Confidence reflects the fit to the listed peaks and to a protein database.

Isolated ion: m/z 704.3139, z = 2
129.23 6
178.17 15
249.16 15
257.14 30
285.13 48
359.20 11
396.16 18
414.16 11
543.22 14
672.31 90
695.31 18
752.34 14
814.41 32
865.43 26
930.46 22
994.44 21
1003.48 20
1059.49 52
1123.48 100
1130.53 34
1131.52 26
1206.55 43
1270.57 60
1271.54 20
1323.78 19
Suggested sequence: HFEELEATM[Oxidation]ER
Reliability: very likely, 90%
Monoisotopic mass: 1406.6136 Da | Precursor error: -0.3 ppm | Explained intensity: 59% | Bonds covered: 4 of 10 | Taxon: Drosophila melanogaster
Peak labels:
mz,ion
1123.48,y9
672.31,p-CH4SO++
1270.57,y10
1059.49,y9-CH4SO
285.13,b2
257.14,a2
994.44,y8
396.16,b3-H2O
695.31,p-H2O++
543.22,b4

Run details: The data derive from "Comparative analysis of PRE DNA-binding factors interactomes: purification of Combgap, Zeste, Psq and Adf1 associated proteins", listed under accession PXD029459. Sample: Drosophila melanogaster. The sample: strain: S2 cells; material: nuclear extract; extract: immunoprecipitation eluate. Enzyme used for proteolysis: trypsin. Data were collected on Orbitrap Fusion Lumos.